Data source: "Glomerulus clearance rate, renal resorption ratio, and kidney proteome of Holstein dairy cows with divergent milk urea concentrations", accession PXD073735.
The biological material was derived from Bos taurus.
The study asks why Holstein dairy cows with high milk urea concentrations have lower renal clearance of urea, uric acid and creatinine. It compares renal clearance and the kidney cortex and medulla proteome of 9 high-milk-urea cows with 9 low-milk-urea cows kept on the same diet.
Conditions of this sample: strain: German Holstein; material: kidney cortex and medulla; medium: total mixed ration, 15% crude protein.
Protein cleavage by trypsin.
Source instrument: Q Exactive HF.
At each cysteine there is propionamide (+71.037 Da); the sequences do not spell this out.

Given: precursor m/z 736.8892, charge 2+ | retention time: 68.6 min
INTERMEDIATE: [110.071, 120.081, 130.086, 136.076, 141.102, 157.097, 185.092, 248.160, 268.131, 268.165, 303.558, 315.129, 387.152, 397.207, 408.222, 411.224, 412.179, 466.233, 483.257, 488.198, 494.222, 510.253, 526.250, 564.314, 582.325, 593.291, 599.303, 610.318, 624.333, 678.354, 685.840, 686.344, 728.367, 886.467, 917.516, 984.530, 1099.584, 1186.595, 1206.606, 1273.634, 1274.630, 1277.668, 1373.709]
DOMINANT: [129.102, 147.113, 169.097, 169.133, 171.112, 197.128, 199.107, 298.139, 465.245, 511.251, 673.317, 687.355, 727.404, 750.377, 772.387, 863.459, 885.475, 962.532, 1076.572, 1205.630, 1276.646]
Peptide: VPAENVLGEVGGGFK
Estimated confidence: near certain
Formula: C66H105N17O21
Theoretical neutral mass: 1471.7671 Da
Share of listed intensity explained: 64%
Organism: Bos taurus
Ions assigned: [(120.08, "immonium F"), (129.10, "y1-H2O"), (130.09, "y1-NH3"), (141.10, "internal PA-CO"), (147.11, "y1"), (157.10, "internal VG"), (169.10, "internal PA"), (169.13, "a2"), (171.11, "internal LG"), (197.13, "b2"), (268.17, "b3"), (298.14, "internal PAE"), (315.13, "internal AEN"), (397.21, "b4"), (408.22, "y4"), (412.18, "internal PAEN"), (465.25, "y5"), (483.26, "a5"), (494.22, "b5-NH3"), (511.25, "b5"), (564.31, "y6"), (582.33, "a6"), (593.29, "b6-NH3"), (610.32, "b6"), (624.33, "internal PAENVL"), (678.35, "y14-H2O++"), (687.36, "y14++"), (750.38, "y8"), (863.46, "y9"), (962.53, "y10"), (1076.57, "y11"), (1276.65, "y13"), (1373.71, "y14")]
Probable co-eluting peptide: TPSSDVLVFDYTK (2+, m/z 736.37): b2 199.11, y2 248.16, y3 411.22, b5 488.20, y4 526.25, y5 673.32, y6 772.39, y7 885.48, y10 1186.60, y11 1273.63